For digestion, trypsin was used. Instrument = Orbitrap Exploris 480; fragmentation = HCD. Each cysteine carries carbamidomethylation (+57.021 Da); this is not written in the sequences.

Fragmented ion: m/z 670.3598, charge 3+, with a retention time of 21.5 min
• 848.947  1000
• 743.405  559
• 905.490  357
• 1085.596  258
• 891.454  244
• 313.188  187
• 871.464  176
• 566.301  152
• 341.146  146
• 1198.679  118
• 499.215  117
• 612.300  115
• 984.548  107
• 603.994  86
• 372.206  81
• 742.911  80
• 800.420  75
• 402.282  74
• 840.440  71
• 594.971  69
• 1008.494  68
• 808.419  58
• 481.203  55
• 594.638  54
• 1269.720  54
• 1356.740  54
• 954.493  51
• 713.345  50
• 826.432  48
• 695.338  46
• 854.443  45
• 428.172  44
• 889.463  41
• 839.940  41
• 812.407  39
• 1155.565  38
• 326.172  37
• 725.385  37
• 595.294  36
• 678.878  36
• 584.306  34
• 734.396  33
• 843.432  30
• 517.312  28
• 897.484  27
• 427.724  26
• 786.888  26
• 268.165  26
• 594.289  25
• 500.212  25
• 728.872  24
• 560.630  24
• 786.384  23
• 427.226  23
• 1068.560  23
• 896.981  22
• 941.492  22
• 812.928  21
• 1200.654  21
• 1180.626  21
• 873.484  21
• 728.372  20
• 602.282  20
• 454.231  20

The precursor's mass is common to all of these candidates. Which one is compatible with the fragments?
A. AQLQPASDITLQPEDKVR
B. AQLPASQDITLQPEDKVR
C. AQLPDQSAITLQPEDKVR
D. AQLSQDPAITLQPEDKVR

C fits best.

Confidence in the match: very high
Annotation: b3 313.188; internal LPD 326.172; internal PDQ 341.146; y6++ 372.206; y3 402.282; y7-H2O++ 427.226; y7-NH3++ 427.724; internal QLPD 454.231; internal PDQSA 499.215; y4 517.312; y15+++ 566.301; y16+++ 603.994; internal PDQSAI 612.300; y12++ 678.878; y13-NH3++ 734.396; y13++ 742.911; y6 743.405; y14++ 800.420; y15-H2O++ 839.940; y15-NH3++ 840.440; y15++ 848.947; y7-NH3 854.443; y7 871.464; y16-NH3++ 896.981; y16-NH3++ M+1 897.484; y16++ 905.490; y8 984.548; b10-NH3 1008.494; y9-NH3 1068.560; y9 1085.596; y10 1198.679; y11 1269.720; y12 1356.740